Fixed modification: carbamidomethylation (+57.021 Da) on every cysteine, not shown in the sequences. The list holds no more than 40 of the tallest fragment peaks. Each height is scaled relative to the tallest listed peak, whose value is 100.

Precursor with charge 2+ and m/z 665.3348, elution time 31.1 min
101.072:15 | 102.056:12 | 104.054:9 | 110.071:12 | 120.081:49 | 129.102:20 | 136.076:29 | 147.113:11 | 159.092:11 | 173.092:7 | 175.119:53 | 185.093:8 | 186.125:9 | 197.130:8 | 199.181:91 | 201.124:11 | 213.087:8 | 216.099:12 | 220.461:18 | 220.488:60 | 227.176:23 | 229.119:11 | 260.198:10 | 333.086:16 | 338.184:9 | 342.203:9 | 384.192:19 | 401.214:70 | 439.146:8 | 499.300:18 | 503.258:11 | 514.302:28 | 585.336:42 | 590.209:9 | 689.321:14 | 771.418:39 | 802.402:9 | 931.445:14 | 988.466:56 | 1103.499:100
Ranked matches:
  LLDGCWALPER (99%)
Modifications: only the fixed ones | Elemental formula: C59H92N16O17S | Theoretical neutral mass: 1328.6547 Da | Share of listed intensity explained: 62% | Bond coverage: 8 of 10 | Source protein: Alpha-galactosidase (BN1205_058220, B9QIJ3) | Observed mass: 1328.655 Da | Termini: one end was not made by the enzyme
Fragment assignments: y9 (1103.499) | a2 (199.181) | y3 (401.214) | y8 (988.466) | y1 (175.119) | y5 (585.336) | y6 (771.418) | y4 (514.302) | b2 (227.176) | y3-NH3 (384.192) | int(DGC) (333.086) | y7 (931.445) | imm. E (102.056) | int(LD-CO) (201.124) | int(LD) (229.119) | imm. W (159.092) | b3 (342.203)

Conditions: The biological source of the sample is Toxoplasma gondii RH. Experimental condition: strain: RH TIR1; material: tachyzoites grown in human foreskin fibroblasts; genotype: VMP1 auxin-inducible degron, HA-tagged; treatment: no auxin (IAA); time: 48 h post-infection; extract: anti-HA immunoprecipitate. Protease for the digest: trypsin. Measured on Q Exactive HF (HCD).